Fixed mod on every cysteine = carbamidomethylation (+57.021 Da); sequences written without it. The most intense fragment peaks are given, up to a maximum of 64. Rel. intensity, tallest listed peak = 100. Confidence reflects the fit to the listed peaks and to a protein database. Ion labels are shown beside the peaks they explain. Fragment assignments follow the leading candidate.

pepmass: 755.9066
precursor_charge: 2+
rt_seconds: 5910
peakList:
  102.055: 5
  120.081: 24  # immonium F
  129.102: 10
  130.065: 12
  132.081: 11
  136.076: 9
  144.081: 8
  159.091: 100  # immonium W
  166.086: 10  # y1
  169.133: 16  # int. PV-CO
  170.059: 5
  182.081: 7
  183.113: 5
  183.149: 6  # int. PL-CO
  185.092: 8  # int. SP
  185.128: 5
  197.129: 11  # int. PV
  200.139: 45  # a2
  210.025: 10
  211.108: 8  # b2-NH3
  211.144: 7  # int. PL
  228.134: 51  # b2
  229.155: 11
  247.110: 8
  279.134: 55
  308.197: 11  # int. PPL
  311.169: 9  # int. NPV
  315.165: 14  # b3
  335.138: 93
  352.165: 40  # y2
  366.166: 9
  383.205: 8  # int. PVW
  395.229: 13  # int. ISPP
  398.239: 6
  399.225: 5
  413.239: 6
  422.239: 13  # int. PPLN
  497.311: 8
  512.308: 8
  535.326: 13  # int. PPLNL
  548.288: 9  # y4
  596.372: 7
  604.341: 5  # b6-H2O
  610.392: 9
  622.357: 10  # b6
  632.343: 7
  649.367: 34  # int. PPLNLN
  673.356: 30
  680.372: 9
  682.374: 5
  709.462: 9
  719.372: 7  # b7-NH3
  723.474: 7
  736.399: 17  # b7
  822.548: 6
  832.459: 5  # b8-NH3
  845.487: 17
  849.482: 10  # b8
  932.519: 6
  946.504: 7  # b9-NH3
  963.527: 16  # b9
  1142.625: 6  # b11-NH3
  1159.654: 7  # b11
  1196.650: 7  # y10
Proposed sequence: NISPPLNLNPVWF (prob. 0.99)
Chemical formula: C73H107N17O18; Calculated monoisotopic mass: 1509.7980 Da; Precursor error: +0.4 ppm; Matched intensity: 57%; Organism: Homo sapiens; Neutral mass: 1509.799 Da

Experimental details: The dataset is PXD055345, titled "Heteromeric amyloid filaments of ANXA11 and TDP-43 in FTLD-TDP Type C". Sample from Homo sapiens. Recorded for this sample: material: prefrontal cortex, sarkosyl-insoluble filament extract; clinical group: FTLD-TDP type C; extract: sarkosyl-insoluble, chymotrypsin digest; fraction: 4. The proteins had been digested by chymotrypsin. Mass spectrometer: Q Exactive Plus. Fragmentation method: HCD.